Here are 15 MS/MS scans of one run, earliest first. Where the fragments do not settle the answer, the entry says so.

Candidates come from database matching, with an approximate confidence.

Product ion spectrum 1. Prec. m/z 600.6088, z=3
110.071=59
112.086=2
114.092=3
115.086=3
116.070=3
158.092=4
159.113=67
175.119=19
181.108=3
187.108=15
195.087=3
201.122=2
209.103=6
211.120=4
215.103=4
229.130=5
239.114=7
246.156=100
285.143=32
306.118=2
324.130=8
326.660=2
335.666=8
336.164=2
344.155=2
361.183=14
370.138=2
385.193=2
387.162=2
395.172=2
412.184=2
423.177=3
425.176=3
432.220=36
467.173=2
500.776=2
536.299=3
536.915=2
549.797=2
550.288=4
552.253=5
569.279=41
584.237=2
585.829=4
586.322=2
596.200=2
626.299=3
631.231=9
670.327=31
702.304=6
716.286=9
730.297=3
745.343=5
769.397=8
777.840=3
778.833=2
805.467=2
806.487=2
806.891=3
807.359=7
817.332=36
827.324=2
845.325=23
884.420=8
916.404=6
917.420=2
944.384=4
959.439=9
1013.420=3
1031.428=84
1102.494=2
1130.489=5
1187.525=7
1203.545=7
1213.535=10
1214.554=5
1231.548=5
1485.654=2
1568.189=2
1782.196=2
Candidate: SVEDRDDVDVTHADAR (prob. 99%)
Monoisotopic mass: 1798.8082 Da
Explained intensity: 82%
Annotated peaks: y2 (246.156) | b9 (1031.428) | a2 (159.113) | imm H (110.071) | y5 (569.279) | y4 (432.220) | b7 (817.332) | y5²⁺ (285.143) | y6 (670.327) | y1 (175.119) | b2 (187.108) | y3 (361.183) | y11 (1213.535) | y7 (769.397) | y8 (884.420) | internal HAD (324.130) | y6²⁺ (335.666) | internal TH (239.114) | y14²⁺ (807.359) | a11 (1203.545) | internal HA (209.103) | b6 (702.304) | b8 (916.404) | y2-NH3 (229.130) | b10 (1130.489) | b11 (1231.548) | y5-NH3 (552.253) | y1-NH3 (158.092) | internal DV (215.103) | internal TH-CO (211.120) | internal THAD (425.176) | b9-H2O (1013.420) | internal HA-CO (181.108) | b14²⁺ (777.840) | a10 (1102.494) | y3-NH3 (344.155) | y6-H2O²⁺ (326.660) | internal DRD (387.162) | internal VT (201.122) | imm R-NH3 (112.086)

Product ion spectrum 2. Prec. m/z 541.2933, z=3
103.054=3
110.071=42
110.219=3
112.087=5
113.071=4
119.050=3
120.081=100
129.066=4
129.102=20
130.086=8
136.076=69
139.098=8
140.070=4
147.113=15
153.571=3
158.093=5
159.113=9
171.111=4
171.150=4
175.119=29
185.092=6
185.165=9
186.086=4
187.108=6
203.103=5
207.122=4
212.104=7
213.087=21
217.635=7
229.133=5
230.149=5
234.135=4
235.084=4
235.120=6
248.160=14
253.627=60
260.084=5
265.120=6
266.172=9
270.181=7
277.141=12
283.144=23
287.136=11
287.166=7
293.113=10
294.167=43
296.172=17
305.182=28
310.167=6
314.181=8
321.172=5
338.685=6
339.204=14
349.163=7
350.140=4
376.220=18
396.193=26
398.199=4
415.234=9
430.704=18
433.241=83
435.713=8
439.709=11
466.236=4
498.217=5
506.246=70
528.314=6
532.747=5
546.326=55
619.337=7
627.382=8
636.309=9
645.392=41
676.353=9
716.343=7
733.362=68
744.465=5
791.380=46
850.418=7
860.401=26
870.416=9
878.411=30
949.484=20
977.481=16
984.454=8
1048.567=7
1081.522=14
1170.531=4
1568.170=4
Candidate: RHPDIGDSVVIGAGTK (prob. 99%)
Monoisotopic mass: 1620.8584 Da
Explained intensity: 61%
Annotated peaks: y5 (433.241) | b4 (506.246) | b4²⁺ (253.627) | y6 (546.326) | b7 (791.380) | b2 (294.167) | imm H (110.071) | y7 (645.392) | b8 (878.411) | y3 (305.182) | b8-H2O (860.401) | b7²⁺ (396.193) | internal PD (213.087) | y1-H2O (129.102) | a9 (949.484) | b8-H2O²⁺ (430.704) | y4 (376.220) | b9 (977.481) | y1 (147.113) | y2 (248.160) | b2-NH3 (277.141) | internal GAGT (287.136) | b8²⁺ (439.709) | a2 (266.172) | b6 (676.353) | y5-H2O (415.234) | y7-H2O (627.382) | y1-NH3 (130.086) | b5 (619.337) | internal VIG (270.181) | a8 (850.418) | b5²⁺ (310.167) | internal HP (235.120) | b3-H2O²⁺ (187.108) | internal PD-CO (185.092) | y6-H2O (528.314) | y8 (744.465) | imm R-NH3 (112.087) | y2-H2O (230.149) | internal PDIGD (498.217) | internal GA (129.066) | internal GAG (186.086) | internal IG (171.111)
Looks chimeric with: FYETPNHPFQGER, charge 3, m/z 541.25; its peaks: y1 (175.119) | y5 (636.309) | y6 (733.362) | y7 (870.416) | y9 (1081.522)

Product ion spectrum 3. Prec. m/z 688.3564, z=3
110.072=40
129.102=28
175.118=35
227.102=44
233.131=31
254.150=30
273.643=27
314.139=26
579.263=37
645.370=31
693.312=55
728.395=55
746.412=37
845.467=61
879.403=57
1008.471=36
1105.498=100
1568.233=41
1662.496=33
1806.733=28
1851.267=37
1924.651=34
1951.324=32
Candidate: TSGKGTLTVLPESVNTEDSK (prob. 90%)
Monoisotopic mass: 2062.0430 Da
Explained intensity: 51%
Annotated peaks: y10 (1105.498) | b9 (845.467) | y8 (879.403) | b8-H2O (728.395) | y6 (693.312) | internal PE (227.102) | y5 (579.263) | b8 (746.412) | y1-H2O (129.102)

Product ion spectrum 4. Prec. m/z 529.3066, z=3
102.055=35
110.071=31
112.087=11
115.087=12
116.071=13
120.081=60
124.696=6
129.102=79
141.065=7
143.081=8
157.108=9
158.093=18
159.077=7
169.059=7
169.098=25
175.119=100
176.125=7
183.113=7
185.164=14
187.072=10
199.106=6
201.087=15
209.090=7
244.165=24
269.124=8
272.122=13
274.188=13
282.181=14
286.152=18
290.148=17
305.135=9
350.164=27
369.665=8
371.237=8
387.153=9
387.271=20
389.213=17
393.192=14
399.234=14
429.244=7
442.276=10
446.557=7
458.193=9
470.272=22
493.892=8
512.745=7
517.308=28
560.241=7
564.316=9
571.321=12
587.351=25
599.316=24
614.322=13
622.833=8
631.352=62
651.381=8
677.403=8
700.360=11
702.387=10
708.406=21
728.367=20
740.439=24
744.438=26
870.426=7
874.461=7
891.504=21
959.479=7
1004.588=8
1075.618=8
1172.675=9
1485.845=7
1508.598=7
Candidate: EGVKPALFINKVDR (prob. 99%)
Monoisotopic mass: 1584.8988 Da
Explained intensity: 42%
Annotated peaks: y1 (175.119) | y5 (631.352) | imm F (120.081) | a1 (102.055) | y4 (517.308) | y6 (744.438) | y7 (891.504) | y1-NH3 (158.093) | y3 (389.213) | y2 (290.148) | internal PAL (282.181) | y5-NH3 (614.322) | imm R-NH3 (112.087) | b2 (187.072) | b6-H2O (564.316) | y1-H2O (157.108) | y10 (1172.675) | y8 (1004.588) | y9 (1075.618) | b7-H2O (677.403) | a2 (159.077) | b2-H2O (169.059) | b4-NH3²⁺ (199.106)

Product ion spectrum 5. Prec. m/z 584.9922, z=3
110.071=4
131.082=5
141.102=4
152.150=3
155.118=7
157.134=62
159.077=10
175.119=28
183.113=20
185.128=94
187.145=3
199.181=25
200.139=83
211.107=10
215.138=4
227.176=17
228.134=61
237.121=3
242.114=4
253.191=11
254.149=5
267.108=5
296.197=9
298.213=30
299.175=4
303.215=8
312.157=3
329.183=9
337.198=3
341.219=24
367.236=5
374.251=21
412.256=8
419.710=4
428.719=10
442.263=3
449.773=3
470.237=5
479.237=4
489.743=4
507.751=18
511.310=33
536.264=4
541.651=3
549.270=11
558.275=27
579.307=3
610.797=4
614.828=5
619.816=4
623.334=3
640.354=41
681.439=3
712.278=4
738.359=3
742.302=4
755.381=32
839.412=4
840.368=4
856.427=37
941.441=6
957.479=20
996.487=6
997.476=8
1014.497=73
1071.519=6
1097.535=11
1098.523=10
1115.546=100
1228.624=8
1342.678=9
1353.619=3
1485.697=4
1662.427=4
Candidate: LALLNITGTTDEHAKR (prob. 99%)
Monoisotopic mass: 1751.9530 Da
Explained intensity: 87%
Annotated peaks: y10 (1115.546) | b2 (185.128) | internal AK (200.139) | y9 (1014.497) | a2 (157.134) | internal LN (228.134) | y5 (640.354) | y7 (856.427) | y4 (511.310) | y6 (755.381) | b3 (298.213) | y1 (175.119) | y10²⁺ (558.275) | internal LL-CO (199.181) | internal LLN (341.219) | y3 (374.251) | y8 (957.479) | y9²⁺ (507.751) | internal LL (227.176) | y10-H2O²⁺ (549.270) | y10-H2O (1097.535) | y7²⁺ (428.719) | y10-NH3 (1098.523) | internal TG (159.077) | internal NIT (329.183) | y12 (1342.678) | y2 (303.215) | internal ALLN (412.256) | y11 (1228.624) | y9-NH3 (997.476) | y9-H2O (996.487) | y8-H2O²⁺ (470.237) | internal TG-CO (131.082) | internal EH (267.108) | y8²⁺ (479.237) | y7-H2O²⁺ (419.710) | internal IT (215.138) | imm H (110.071) | y7-NH3 (839.412) | y5-NH3 (623.334) | internal HAK (337.198) | internal IT-CO (187.145) | y6-NH3 (738.359) | internal LNIT (442.263)

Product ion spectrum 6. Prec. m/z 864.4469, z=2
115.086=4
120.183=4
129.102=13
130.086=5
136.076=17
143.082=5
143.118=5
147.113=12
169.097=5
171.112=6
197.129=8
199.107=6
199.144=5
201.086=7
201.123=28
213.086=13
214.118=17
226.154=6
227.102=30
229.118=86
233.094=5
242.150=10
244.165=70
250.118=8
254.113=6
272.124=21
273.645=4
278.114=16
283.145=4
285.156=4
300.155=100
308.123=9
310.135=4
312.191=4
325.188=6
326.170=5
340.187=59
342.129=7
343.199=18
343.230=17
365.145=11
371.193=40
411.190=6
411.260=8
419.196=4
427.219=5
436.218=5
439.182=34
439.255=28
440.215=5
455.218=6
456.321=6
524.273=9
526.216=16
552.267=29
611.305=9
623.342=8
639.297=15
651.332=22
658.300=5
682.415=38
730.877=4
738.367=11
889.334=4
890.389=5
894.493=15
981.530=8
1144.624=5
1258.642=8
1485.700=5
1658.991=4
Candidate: VEAAVNYSPDPEIVPK (prob. 99%)
Monoisotopic mass: 1726.8778 Da
Explained intensity: 80%
Annotated peaks: b3 (300.155) | b2 (229.118) | y2 (244.165) | internal PEI (340.187) | b4 (371.193) | y6 (682.415) | internal PDPE (439.182) | internal PE (227.102) | internal PDPEI (552.267) | a2 (201.123) | internal PEIV (439.255) | internal PDPEIV (651.332) | internal EAA (272.124) | a4 (343.199) | imm Y (136.076) | internal VN (214.118) | internal NY (278.114) | y8 (894.493) | internal PD (213.086) | y1-H2O (129.102) | y1 (147.113) | internal NYS (365.145) | internal AAV (242.150) | y9 (981.530) | internal NY-CO (250.118) | internal VP (197.129) | y11 (1258.642) | internal EA (201.086) | internal DPE (342.129) | y2-H2O (226.154) | y4 (456.321) | internal PE-CO (199.107) | internal EAA-H2O (254.113) | internal AV (171.112) | y1-NH3 (130.086) | internal AV-CO (143.118) | internal AA (143.082) | internal AVN (285.156) | internal AA-CO (115.086)

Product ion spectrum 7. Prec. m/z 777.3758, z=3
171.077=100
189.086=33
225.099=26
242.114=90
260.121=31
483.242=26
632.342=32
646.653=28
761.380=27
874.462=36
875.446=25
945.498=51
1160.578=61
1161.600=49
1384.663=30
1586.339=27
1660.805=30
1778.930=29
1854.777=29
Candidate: TSALESEVESHSQALETLNER (prob. 90%)
Monoisotopic mass: 2329.1034 Da
Explained intensity: 68%
Annotated peaks: b2-H2O (171.077) | b3-H2O (242.114) | y10 (1160.578) | y8 (945.498) | y7 (874.462) | b2 (189.086) | y5 (632.342) | b3 (260.121) | y12 (1384.663) | y6 (761.380) | internal SH (225.099)

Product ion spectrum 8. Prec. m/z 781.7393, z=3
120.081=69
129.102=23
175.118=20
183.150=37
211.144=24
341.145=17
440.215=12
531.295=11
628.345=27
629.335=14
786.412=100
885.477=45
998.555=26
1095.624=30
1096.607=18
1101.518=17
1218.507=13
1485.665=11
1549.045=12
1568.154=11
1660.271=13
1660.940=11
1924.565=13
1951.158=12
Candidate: FKPENVAEGEFPLVGTPEQVR (prob. 90%)
Monoisotopic mass: 2342.1907 Da
Explained intensity: 74%
Annotated peaks: b7 (786.412) | imm F (120.081) | y8 (885.477) | internal PL-CO (183.150) | y10 (1095.624) | y5 (628.345) | y9 (998.555) | internal PL (211.144) | y1 (175.118) | internal PEN (341.145) | b10 (1101.518) | internal PENV (440.215) | y4 (531.295)

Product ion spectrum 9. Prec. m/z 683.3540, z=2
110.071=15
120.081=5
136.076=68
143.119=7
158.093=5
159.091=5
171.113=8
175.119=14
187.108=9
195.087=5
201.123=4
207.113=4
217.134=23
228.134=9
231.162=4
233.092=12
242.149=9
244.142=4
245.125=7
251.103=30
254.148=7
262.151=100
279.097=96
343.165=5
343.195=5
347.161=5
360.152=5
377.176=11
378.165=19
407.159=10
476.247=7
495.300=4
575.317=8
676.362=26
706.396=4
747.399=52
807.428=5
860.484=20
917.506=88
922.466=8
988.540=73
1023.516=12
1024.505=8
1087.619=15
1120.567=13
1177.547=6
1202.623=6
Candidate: YDVAGLATVVDSR (prob. 99%)
Monoisotopic mass: 1364.6936 Da
Explained intensity: 80%
Annotated peaks: y2 (262.151) | b2 (279.097) | y9 (917.506) | y10 (988.540) | imm Y (136.076) | y7 (747.399) | a2 (251.103) | y6 (676.362) | y8 (860.484) | b3 (378.165) | y11 (1087.619) | y1 (175.119) | y3 (377.176) | internal VAG (228.134) | internal AGL (242.149) | y5 (575.317) | internal VA (171.113) | y2-NH3 (245.125) | internal VA-CO (143.119) | y4 (476.247) | b3-H2O (360.152) | internal GLAT (343.195) | y1-NH3 (158.093) | internal TV (201.123) | y2-H2O (244.142)

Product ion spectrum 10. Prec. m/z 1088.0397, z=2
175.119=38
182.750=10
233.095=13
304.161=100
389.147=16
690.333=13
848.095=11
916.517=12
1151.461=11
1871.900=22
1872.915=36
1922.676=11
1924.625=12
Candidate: MEQLNETQREILSALDER (prob. 90%)
Monoisotopic mass: 2174.0637 Da
Explained intensity: 82%
Annotated peaks: y2 (304.161) | y1 (175.119) | b16 13C (1872.915) | b16 (1871.900) | b3 (389.147) | y6 (690.333) | a2 (233.095) | y8 (916.517)

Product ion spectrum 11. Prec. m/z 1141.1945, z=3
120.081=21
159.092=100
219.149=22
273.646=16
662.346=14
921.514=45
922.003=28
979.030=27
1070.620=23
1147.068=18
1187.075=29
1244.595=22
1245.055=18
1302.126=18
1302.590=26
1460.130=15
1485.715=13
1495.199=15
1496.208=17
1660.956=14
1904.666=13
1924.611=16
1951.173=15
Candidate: VFWADAEDDGDEDDSSAAGIERPLVVTESVAR (prob. 90%)
Monoisotopic mass: 3420.5594 Da
Explained intensity: 62%
Annotated peaks: imm W (159.092) | y18²⁺ (921.514) | y23²⁺ (1187.075) | y19²⁺ (979.030) | y10 (1070.620) | y24²⁺ (1244.595) | a2 (219.149) | imm F (120.081) | y25²⁺ (1302.126) | y29²⁺ (1495.199) | y6 (662.346)

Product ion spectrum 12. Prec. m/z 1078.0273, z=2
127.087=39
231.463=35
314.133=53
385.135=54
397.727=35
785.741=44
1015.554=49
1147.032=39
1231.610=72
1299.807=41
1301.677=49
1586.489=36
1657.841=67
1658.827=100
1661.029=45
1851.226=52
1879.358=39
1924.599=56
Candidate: DDGPLPDTITDTIEAQNAIR (prob. 60%)
Annotated peaks: y11 (1231.610) | y15 (1657.841) | b4 (385.135) | internal PDT (314.133) | y9 (1015.554)

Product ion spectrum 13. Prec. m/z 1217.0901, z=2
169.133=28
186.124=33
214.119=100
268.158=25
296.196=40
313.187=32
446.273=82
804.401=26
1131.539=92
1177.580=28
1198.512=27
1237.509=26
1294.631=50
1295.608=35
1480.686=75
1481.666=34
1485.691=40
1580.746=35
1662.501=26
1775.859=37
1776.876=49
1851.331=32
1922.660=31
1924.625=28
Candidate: VNVETDPVVWYPTEWGDLASR (prob. 90%)
Monoisotopic mass: 2432.1648 Da
Explained intensity: 48%
Annotated peaks: b2 (214.119) | y10 (1131.539) | y4 (446.273) | y12 (1480.686) | internal PVV (296.196) | a2 (186.124) | b3 (313.187) | y7 (804.401)

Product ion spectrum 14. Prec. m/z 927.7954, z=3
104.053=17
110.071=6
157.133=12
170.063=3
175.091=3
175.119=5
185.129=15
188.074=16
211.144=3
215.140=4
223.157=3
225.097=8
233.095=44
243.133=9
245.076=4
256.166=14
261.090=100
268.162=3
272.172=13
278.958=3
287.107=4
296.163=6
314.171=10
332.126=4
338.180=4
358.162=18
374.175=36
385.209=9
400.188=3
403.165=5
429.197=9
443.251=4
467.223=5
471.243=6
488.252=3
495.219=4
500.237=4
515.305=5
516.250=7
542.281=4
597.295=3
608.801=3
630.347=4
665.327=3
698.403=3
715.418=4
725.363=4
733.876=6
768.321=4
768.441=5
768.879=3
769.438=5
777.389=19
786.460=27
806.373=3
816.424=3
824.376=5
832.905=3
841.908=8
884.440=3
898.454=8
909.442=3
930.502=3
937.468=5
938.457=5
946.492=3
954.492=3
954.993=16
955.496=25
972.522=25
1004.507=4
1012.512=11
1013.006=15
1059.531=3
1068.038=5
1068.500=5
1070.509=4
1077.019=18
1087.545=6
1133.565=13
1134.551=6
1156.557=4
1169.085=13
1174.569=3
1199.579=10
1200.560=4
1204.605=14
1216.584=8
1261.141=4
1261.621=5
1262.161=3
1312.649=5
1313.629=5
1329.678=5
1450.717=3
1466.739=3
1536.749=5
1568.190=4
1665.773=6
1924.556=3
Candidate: MELAAIEDLIESHIEDADATVSRPR (prob. 99%)
Monoisotopic mass: 2780.3651 Da
Explained intensity: 80%
Annotated peaks: b2 (261.090) | a2 (233.095) | b3 (374.175) | y7 (786.460) | y9-NH3 (955.496) | y9 (972.522) | y14²⁺ (777.389) | internal IED (358.162) | y19²⁺ (1077.019) | imm M (104.053) | y17²⁺ (954.993) | y18²⁺ 13C (1013.006) | internal LA (185.129) | y22²⁺ (1204.605) | internal LAA (256.166) | y21²⁺ (1169.085) | y2 (272.172) | y20²⁺ (1133.565) | internal LA-CO (157.133) | y18²⁺ (1012.512) | internal ELA (314.171) | y11-NH3 (1199.579) | internal ELAA (385.209) | internal EL (243.133) | internal AIED (429.197) | y11 (1216.584) | y15²⁺ (841.908) | y16²⁺ (898.454) | internal SH (225.097) | b5 (516.250) | imm H (110.071) | y13²⁺ (733.876) | y10 (1087.545) | y15-NH3 (1665.773) | internal ELA-H2O (296.163) | internal IEDL (471.243) | y7-NH3 (769.438) | y12-NH3 (1312.649) | y12 (1329.678) | y1 (175.119) | internal IESH (467.223) | y14-NH3 (1536.749) | y4 (515.305) | y7-H2O (768.441) | internal SHI (338.180) | internal EL-CO (215.140) | internal ED (245.076) | internal LIES (443.251) | y6 (715.418) | y23²⁺ (1261.141) | y13-NH3²⁺ (725.363) | internal HIED (495.219) | y14-NH3²⁺ (768.879) | y17-NH3²⁺ (946.492) | a5 (488.252) | y6-NH3 (698.403) | y15-H2O²⁺ (832.905) | y13 (1466.739) | y11²⁺ (608.801)

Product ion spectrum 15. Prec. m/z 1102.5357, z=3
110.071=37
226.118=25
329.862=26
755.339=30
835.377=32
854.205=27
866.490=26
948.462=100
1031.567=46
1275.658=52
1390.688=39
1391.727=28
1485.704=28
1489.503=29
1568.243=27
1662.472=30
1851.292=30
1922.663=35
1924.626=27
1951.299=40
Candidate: IRDFMDGLPQALEEYHDMITSNEILQAR (prob. 60%)
Annotated peaks: b8 (948.462) | y11 (1275.658) | y9 (1031.567) | y12 (1390.688) | imm H (110.071) | b7 (835.377) | internal PQ (226.118)

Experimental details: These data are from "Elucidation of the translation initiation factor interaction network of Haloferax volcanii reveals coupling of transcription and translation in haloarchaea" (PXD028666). Species sampled: Haloferax volcanii. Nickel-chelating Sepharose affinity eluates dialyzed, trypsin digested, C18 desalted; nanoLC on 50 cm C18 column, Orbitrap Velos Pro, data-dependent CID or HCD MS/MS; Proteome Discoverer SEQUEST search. Experimental condition: material: cytoplasmic extract, nickel affinity eluate; extract: His6-tag co-affinity isolation, tryptic digest. Protease for the digest: trypsin. How were the spectra acquired? On LTQ Orbitrap Velos, using HCD.